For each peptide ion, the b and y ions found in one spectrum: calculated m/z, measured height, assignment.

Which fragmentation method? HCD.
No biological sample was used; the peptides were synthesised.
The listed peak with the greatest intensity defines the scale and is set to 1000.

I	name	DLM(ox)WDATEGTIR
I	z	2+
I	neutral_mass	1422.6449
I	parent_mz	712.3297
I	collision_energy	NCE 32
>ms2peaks
[175.12, 323] = y1
[229.12, 156] = b2
[376.15, 392] = b3
[389.25, 54] = y3
[446.27, 281] = y4
[575.31, 192] = y5
[598.27, 74] = y10^2
[676.36, 284] = y6
[747.40, 660] = y7
[862.43, 753] = y8
[1048.51, 1000] = y9
[1195.54, 79] = y10

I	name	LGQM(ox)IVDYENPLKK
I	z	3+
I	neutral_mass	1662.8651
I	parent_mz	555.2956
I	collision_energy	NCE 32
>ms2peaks
[147.11, 288] = y1
[171.11, 265] = b2
[243.18, 124] = y4^2
[275.21, 323] = y2
[299.17, 279] = b3
[300.20, 109] = y5^2
[364.72, 32] = y6^2
[388.29, 73] = y3
[446.21, 521] = b4
[446.25, 365] = y7^2
[485.34, 878] = y4
[503.76, 275] = y8^2
[553.30, 339] = y9^2
[559.29, 493] = b5
[599.39, 596] = y5
[609.84, 265] = y10^2
[658.36, 115] = b6
[683.36, 446] = y11^2
[728.43, 451] = y6
[747.39, 93] = y12^2
[759.39, 22] = b13^2
[773.39, 338] = b7
[775.90, 781] = y13^2
[891.49, 462] = y7
[936.45, 53] = b8
[1006.52, 1000] = y8
[1065.49, 28] = b9
[1105.59, 547] = y9
[1179.54, 28] = b10
[1218.67, 164] = y10
[1276.59, 17] = b11
[1365.71, 47] = y11

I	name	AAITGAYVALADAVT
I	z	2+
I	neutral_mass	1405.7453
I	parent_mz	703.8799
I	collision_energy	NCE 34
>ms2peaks
[120.07, 443] = y1
[143.08, 248] = b2
[219.13, 511] = y2
[256.17, 621] = b3
[357.21, 430] = b4
[414.23, 254] = b5
[485.27, 354] = b6
[648.34, 425] = b7
[747.40, 829] = b8
[818.44, 1000] = b9
[931.52, 262] = b10
[1002.56, 92] = b11
[1117.59, 181] = b12

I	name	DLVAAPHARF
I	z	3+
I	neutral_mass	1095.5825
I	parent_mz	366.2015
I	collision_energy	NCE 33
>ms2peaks
[166.09, 26] = y1
[229.12, 141] = b2
[265.65, 450] = y4^2
[314.17, 1000] = y5^2
[322.19, 29] = y2
[328.19, 6] = b3
[349.69, 135] = y6^2
[385.21, 98] = y7^2
[393.22, 201] = y3
[434.74, 29] = y8^2
[491.29, 1] = y9^2
[530.28, 221] = y4
[627.34, 353] = y5
[698.37, 102] = y6
[769.41, 83] = y7

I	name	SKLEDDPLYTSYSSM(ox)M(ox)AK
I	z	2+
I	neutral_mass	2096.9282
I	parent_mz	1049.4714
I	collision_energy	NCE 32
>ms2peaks
[147.11, 84] = y1
[216.13, 615] = b2
[218.15, 107] = y2
[329.22, 420] = b3
[365.19, 137] = y3
[458.26, 293] = b4
[512.22, 116] = y4
[573.29, 378] = b5
[599.25, 136] = y5
[686.28, 200] = y6
[688.31, 1000] = b6
[849.35, 131] = y7
[898.45, 211] = b8
[936.38, 146] = y8
[1037.43, 370] = y9
[1061.52, 241] = b9
[1162.56, 83] = b10
[1200.49, 253] = y10
[1249.59, 141] = b11
[1410.63, 436] = y12
[1525.65, 70] = y13
[1769.72, 65] = y15

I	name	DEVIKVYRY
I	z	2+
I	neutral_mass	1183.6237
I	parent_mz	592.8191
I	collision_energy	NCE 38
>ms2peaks
[245.08, 1000] = b2
[338.18, 89] = y2
[344.15, 213] = b3
[364.71, 58] = y5^2
[421.25, 24] = y6^2
[457.23, 13] = b4
[470.78, 20] = y7^2
[501.25, 184] = y3
[535.31, 21] = y8^2
[600.31, 436] = y4
[684.39, 21] = b6
[728.41, 793] = y5
[841.49, 551] = y6
[940.56, 164] = y7

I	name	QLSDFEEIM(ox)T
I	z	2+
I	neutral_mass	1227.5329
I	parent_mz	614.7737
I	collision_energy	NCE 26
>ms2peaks
[120.07, 188] = y1
[242.15, 159] = b2
[267.10, 1000] = y2
[380.18, 156] = y3
[591.28, 58] = b5
[720.32, 66] = b6
[849.36, 831] = b7
[962.45, 394] = b8

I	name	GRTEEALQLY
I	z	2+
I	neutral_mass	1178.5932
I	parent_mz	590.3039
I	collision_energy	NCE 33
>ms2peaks
[182.08, 262] = y1
[214.13, 11] = b2
[295.17, 185] = y2
[315.18, 7] = b3
[322.65, 66] = b6^2
[379.20, 71] = b7^2
[423.22, 8] = y3
[443.22, 21] = b8^2
[444.22, 29] = b4
[499.77, 24] = b9^2
[573.26, 101] = b5
[644.30, 527] = b6
[757.38, 486] = b7
[885.44, 1000] = b8
[998.53, 115] = b9

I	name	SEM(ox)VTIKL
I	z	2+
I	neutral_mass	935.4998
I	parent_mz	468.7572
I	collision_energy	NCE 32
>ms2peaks
[132.10, 538] = y1
[217.08, 611] = b2
[260.20, 1000] = y2
[360.72, 69] = y6^2
[364.12, 428] = b3
[373.28, 229] = y3
[463.19, 83] = b4
[474.33, 464] = y4
[564.23, 84] = b5
[573.40, 335] = y5
[720.43, 535] = y6
[849.48, 73] = y7

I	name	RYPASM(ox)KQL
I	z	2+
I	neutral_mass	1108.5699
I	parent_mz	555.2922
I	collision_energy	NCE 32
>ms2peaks
[132.10, 54] = y1
[260.16, 312] = y2
[320.17, 269] = b2
[388.26, 136] = y3
[417.22, 33] = b3
[425.72, 101] = b7^2
[488.26, 339] = b4
[489.74, 833] = b8^2
[535.29, 34] = y4
[575.29, 432] = b5
[622.32, 54] = y5
[722.33, 1000] = b6
[790.41, 74] = y7
[850.42, 974] = b7

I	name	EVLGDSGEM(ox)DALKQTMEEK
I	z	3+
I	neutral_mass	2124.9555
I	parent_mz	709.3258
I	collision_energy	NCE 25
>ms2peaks
[147.11, 129] = y1
[229.12, 339] = b2
[276.16, 77] = y2
[342.20, 68] = b3
[539.28, 58] = y9^2
[763.35, 193] = y13^2
[806.86, 466] = y14^2
[861.39, 155] = b16^2
[864.38, 237] = y15^2
[892.89, 1000] = y16^2
[949.43, 643] = y17^2
[1192.59, 46] = y10

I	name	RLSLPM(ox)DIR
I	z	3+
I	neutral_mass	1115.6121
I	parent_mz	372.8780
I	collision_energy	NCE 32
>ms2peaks
[175.12, 177] = y1
[270.19, 135] = b2
[284.18, 3] = b5^2
[288.20, 1000] = y2
[324.16, 173] = y5^2
[357.22, 683] = b3
[403.23, 212] = y3
[470.31, 584] = b4
[550.27, 140] = y4
[647.32, 101] = y5